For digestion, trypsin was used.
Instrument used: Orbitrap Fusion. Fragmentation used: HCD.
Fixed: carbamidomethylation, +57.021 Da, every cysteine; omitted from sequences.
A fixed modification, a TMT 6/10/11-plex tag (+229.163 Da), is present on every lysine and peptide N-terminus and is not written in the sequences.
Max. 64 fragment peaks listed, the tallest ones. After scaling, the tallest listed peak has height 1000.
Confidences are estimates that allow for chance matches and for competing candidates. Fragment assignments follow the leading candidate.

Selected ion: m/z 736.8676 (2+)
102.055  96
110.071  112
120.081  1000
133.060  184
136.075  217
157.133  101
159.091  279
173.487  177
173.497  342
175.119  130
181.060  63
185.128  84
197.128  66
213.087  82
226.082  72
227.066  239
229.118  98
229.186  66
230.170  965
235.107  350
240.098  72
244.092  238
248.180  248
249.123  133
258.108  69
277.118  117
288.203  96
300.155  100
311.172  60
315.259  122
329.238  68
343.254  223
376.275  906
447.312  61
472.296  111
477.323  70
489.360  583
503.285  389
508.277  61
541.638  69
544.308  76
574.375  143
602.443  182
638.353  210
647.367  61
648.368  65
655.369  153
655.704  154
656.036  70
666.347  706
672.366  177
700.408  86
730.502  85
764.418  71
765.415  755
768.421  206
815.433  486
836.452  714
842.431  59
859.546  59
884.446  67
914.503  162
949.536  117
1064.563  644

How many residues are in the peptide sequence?
Peptide length = 10 residues.

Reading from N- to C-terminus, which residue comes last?
Asparagine, written N.

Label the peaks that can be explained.
- 133.060: y1 +N
- 343.254: b1 +L
- 503.285: b2 +C
- 666.347: b3 +Y
- 765.415: b4 +V
- 836.452: b5 +A
- 949.536: b6 +L
- 1064.563: b7 +D
- 244.092: y2-H2O
- 315.259: a1
- 638.353: a3
- 300.155: ALD internal
- 102.055: Imm-E
- 120.081: Imm-F
- 136.075: Imm-Y
- 230.170: tag ion

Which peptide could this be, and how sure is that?
- LCYVALDFEN (99%)